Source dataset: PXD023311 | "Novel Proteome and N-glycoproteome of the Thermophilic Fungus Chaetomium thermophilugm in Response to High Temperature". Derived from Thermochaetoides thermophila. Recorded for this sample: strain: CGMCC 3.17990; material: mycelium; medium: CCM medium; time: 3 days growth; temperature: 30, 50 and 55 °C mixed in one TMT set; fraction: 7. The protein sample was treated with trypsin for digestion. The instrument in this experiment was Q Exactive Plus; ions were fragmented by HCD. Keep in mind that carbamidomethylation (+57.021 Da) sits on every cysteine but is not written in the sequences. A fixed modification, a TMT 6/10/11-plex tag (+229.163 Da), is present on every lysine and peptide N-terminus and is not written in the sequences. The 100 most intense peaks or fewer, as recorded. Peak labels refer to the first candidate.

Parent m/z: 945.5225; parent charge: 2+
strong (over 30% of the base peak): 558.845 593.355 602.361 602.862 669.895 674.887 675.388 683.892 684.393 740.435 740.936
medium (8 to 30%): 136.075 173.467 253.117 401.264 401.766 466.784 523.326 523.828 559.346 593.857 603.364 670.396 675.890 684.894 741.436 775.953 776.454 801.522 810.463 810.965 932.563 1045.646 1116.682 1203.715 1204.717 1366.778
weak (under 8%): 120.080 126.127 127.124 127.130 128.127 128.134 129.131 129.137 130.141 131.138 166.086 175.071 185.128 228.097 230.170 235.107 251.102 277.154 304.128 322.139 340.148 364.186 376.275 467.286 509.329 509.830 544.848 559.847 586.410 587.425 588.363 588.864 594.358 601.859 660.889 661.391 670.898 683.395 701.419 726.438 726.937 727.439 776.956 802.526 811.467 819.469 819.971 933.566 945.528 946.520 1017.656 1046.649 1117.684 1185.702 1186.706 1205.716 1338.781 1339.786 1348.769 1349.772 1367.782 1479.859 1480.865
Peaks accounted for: 166.086 y1, 253.117 y2, 340.148 y3, 587.425 b1, 801.522 b3, 932.563 b4, 1045.646 b5, 1116.682 b6, 558.845 b6^2, 1203.715 b7, 602.361 b7^2, 1366.778 b8, 683.892 b8^2, 1479.859 b9, 740.435 b9^2, 775.953 b10^2, 819.469 b11^2, 235.107 y2-H2O, 322.139 y3-H2O, 1185.702 b7-H2O, 593.355 b7-H2O^2, 1348.769 b8-H2O, 674.887 b8-H2O^2, 810.463 b11-H2O^2, 1017.656 a5, 1338.781 a8, 945.528 precursor^2, 175.071 int. SS, 185.128 int. LA, 251.102 int. SY, 277.154 int. YL, 364.186 int. SYL, 120.080 imm F, 136.075 imm Y, 230.170 whole tag, 126.127 reporter ion, 127.124 reporter ion, 127.130 reporter ion, 128.127 reporter ion, 128.134 reporter ion, 129.131 reporter ion, 129.137 reporter ion, 130.141 reporter ion, 131.138 reporter ion, 559.346 b6^2+i, 559.847 b6^2+2i, 593.857 b7-H2O^2+i, 594.358 b7-H2O^2+2i, 602.862 b7^2+i, 603.364 b7^2+2i, 675.388 b8-H2O^2+i, 675.890 b8-H2O^2+2i, 684.393 b8^2+i, 684.894 b8^2+2i, 740.936 b9^2+i, 741.436 b9^2+2i, 776.454 b10^2+i, 776.956 b10^2+2i, 802.526 b3+i, 810.965 b11-H2O^2+i, 811.467 b11-H2O^2+2i, 819.971 b11^2+i, 933.566 b4+i, 1046.649 b5+i, 1117.684 b6+i, 1186.706 b7-H2O+i, 1204.717 b7+i, 1205.716 b7+2i, 1339.786 a8+i, 1349.772 b8-H2O+i, 1367.782 b8+i, 1480.865 b9+i
Suggested sequence: KVDMLASYLASSF (very high, 99%)
Mods: only the fixed ones; Molecular formula: C81[13C]8H142N16[15N]2O24S; Calculated monoisotopic mass: 1889.0374 Da; Precursor mass error: -3.7 ppm; Share of listed intensity explained: 82%; Backbone bonds with an ion: 11 of 12; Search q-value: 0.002; Protein's organism: Chaetomium thermophilum; Peptide ends: one end was not made by the enzyme; Residues whose order the peaks leave open: V2-D3